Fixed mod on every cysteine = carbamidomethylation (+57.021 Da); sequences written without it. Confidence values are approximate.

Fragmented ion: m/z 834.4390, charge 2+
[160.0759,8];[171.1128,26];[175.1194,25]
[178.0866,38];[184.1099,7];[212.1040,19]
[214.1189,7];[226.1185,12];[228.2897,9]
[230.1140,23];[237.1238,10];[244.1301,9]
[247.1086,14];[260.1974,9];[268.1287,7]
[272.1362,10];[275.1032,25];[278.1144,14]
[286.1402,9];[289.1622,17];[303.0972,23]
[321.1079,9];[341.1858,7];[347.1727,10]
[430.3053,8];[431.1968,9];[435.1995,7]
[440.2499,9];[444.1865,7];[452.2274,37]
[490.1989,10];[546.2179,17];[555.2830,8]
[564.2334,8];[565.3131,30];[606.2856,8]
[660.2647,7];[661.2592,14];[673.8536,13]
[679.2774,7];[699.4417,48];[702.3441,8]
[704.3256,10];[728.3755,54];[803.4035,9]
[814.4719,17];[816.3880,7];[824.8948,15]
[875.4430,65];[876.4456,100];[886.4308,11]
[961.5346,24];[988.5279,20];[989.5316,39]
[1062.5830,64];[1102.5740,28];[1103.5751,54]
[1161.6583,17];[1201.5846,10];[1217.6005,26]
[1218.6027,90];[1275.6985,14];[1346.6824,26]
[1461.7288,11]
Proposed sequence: GATYNVTFDPTAAVIK (prob. 0.99)
Molecular formula: C76H118N18O24
Calculated mass: 1666.8566 Da
Error: +4.1 ppm
Matched intensity: 20%
From protein: Phosphoribosylformylglycinamidine synthase (A0A8R1WNH8)
Species: Bombyx mori
Order not shown by the fragments: G1-T3, P10-A12, A13-V14, I15-K16
Labelled peaks: b(3)-18 = 212.1040; b(3) = 230.1140; y(2) = 260.1974; y(4) = 430.3053; b(5)-17 = 490.1989; b(6) = 606.2856; y(7) = 699.4417; y(8) = 814.4719; y(9) = 961.5346; y(10) = 1062.5830; y(11) = 1161.6583; y(12) = 1275.6985

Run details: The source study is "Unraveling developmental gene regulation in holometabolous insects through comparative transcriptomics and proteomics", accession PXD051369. The specimen is from Bombyx mori. Experimental condition: material: whole animal; time: pupa, day 3 post-pupation; stage: pupa. Proteins were proteolysed with trypsin. Which instrument and fragmentation? Orbitrap Exploris 480 and HCD.